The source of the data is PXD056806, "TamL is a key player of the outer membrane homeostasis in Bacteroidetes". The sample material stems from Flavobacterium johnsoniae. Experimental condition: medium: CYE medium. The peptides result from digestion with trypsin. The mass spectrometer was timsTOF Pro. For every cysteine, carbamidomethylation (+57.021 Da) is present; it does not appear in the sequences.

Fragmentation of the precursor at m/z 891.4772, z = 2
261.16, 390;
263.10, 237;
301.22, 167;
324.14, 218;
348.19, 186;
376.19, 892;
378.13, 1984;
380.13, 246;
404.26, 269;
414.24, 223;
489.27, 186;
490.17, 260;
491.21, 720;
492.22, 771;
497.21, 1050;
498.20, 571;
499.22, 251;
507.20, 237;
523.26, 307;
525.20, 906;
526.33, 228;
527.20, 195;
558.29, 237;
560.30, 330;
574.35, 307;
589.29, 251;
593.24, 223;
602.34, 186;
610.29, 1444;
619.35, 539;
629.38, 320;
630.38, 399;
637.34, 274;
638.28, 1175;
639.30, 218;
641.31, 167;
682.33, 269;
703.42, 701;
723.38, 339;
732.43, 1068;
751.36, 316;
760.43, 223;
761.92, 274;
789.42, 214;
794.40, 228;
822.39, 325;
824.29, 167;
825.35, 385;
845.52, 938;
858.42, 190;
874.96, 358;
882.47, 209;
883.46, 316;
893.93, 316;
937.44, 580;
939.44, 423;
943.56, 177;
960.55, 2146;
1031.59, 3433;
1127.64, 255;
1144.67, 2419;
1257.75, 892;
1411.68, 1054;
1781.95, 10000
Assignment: FDDFLLADILNTTKR
Probability correct: 99%
Other possibilities: n/a
Explained intensity: 72%; Bond coverage: 10 of 14; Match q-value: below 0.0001; Protein's organism: Flavobacterium johnsoniae; Observed mass: 1780.940 Da; Stretches of unproven order: F1-D2, N11-T12, T13-R15
Matched peaks:
ion	m/z
y3	404.26
y5	619.35
y6	732.43
y7	845.52
y8	960.55
y9	1031.59
y10	1144.67
y11	1257.75
y11²⁺	629.38
y13²⁺	760.43
b2	263.10
b3	378.13
b4	525.20
b5	638.28
b6	751.36
b7	822.39
b8	937.44
y5-NH3	602.34
y10-NH3	1127.64
a4	497.21
a5	610.29
a7	794.40
p-H2O²⁺	882.47
p	1781.95
int DFL	376.19
int DFLL	489.27